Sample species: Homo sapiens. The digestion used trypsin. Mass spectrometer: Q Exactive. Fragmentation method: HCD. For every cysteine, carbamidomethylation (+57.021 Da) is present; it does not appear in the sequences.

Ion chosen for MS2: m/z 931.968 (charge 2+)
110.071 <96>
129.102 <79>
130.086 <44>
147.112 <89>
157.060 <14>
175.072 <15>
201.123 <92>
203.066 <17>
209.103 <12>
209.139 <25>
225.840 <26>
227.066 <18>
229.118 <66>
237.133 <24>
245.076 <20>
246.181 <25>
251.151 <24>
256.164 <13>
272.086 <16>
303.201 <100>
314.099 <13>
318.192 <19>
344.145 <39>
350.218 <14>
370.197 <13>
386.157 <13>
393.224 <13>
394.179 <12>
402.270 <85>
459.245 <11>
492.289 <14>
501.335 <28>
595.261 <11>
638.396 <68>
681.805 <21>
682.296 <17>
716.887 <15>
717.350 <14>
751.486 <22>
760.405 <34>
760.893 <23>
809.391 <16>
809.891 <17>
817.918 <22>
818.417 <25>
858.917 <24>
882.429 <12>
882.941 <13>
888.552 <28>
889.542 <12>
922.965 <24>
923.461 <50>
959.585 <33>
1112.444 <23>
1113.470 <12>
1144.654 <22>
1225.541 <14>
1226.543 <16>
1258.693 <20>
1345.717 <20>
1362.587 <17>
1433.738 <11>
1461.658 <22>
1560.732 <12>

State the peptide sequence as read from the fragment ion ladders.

The precursor at m/z 931.968, charge 2+, has a neutral mass of 1861.921 Da.

y fragments, read from the C-terminus, starting with one water and one proton (19.018):
y1 147.112: +128.094 = K
y2 246.181: +99.069 = V
y3 303.201: +57.020 = G
y4 402.270: +99.069 = V
y5 501.335: +99.065 = V
y6 638.396: +137.061 = H
y7 751.486: +113.090 = L/I
y8 888.552: +137.066 = H
y9 959.585: +71.033 = A
y11 1144.654: +185.069 = a gap, perhaps A + N, or G + Q
y12 1258.693: +114.039 = N
y13 1345.717: +87.024 = S
How far from the last y ion to MH+? 517.21 = an open gap

b series, read from the N-terminus, starting from a proton (1.007):
b2 229.118: +228.111 = a gap, perhaps D + L/I, or E + V, or M + P
b3 344.145: +115.027 = D
b? 1112.444: +768.299 = an open gap
b? 1225.541: +113.097 = L/I
b? 1362.587: +137.046 = H
b? 1461.658: +99.071 = V
b? 1560.732: +99.074 = V
Mass difference, last b ion to MH+ minus H2O: 284.19 = a gap, perhaps K + R

From b 344.145, y 1345.717 and the neutral mass: 174.07 = a gap consistent with S + S

Together the steps give <gap 228.111>D<gap 174.07>SN<gap 185.069>AHLHVVGVK, with each open stretch written as its mass. Any L could be I.

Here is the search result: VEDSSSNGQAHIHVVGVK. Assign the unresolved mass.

228.111 Da is VE, whose residues add up to 228.111.
174.07 Da is SS, whose residues add up to 174.064.
185.069 Da is GQ, whose residues add up to 185.080.
Its calculated mass is 1861.928 Da, and the precursor gives 1861.921.

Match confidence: 0.99
Interpreted peaks: 110.071 (immonium H), 129.102 (y1-18), 130.086 (y1-17), 147.112 (y1), 157.060 (internal-SS-18), 175.072 (internal-SS), 201.123 (a2), 203.066 (internal-DS), 209.103 (internal-AH), 209.139 (internal-HV-28), 227.066 (internal-ED-18), 229.118 (b2), 237.133 (internal-HV), 245.076 (internal-ED), 246.181 (y2), 251.151 (internal-HI), 256.164 (internal-VVG), 303.201 (y3), 344.145 (b3), 350.218 (internal-IHV), 393.224 (internal-HVVG), 394.179 (internal-GQAH), 402.270 (y4), 459.245 (internal-AHIH), 501.335 (y5), 638.396 (y6), 681.805 (b13^2), 716.887 (y14^2), 751.486 (y7), 760.405 (y15^2), 809.391 (b16^2), 809.891 (b16^2 isotope), 817.918 (y16^2), 818.417 (y16^2 isotope), 858.917 (b17^2), 882.429 (y17^2), 888.552 (y8), 922.965 (precursor-18^2), 923.461 (precursor-17^2), 959.585 (y9), 1112.444 (b11), 1144.654 (y11), 1225.541 (b12), 1226.543 (b12 isotope), 1258.693 (y12), 1345.717 (y13), 1362.587 (b13), 1461.658 (b14), 1560.732 (b15)